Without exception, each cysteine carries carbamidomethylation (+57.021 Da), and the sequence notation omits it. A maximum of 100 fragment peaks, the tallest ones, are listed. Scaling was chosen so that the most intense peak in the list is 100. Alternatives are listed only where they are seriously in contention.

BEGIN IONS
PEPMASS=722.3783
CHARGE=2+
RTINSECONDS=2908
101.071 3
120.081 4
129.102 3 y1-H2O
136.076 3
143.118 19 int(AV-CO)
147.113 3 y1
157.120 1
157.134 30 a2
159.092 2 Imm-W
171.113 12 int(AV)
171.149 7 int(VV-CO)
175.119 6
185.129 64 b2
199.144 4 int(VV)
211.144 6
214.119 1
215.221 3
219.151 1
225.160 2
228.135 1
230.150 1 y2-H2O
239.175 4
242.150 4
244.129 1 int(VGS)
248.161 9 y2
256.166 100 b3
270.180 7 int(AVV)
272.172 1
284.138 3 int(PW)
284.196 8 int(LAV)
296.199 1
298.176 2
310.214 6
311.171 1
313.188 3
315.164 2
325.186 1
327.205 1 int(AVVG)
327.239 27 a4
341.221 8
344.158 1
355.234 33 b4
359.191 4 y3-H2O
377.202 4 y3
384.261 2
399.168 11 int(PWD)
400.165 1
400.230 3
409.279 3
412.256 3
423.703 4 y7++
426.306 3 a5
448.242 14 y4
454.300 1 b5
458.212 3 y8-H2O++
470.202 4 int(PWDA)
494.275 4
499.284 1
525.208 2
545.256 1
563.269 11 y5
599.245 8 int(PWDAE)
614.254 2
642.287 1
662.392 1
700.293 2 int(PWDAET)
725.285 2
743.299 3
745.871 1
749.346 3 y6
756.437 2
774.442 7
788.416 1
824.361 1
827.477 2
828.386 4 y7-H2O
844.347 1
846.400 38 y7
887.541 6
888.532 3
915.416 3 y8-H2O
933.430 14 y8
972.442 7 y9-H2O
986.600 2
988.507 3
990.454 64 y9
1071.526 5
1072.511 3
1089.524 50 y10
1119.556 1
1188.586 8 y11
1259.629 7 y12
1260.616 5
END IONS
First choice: ALAVVGSPWDAETK
Estimated probability: 99%
Modified residues: none; Chemical formula: C65H102N16O21; Calculated mass: 1442.7405 Da; Mass error: +1.0 ppm; Backbone bonds with an ion: 12 of 13; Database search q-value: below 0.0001; Neutral mass: 1442.742 Da; Order not fixed by the main ion series: A1-L2

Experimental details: Sample organism: Frankia alni ACN14a. Conditions of this sample: strain: ACN14a. Enzyme: trypsin. The peptides were measured on Q Exactive.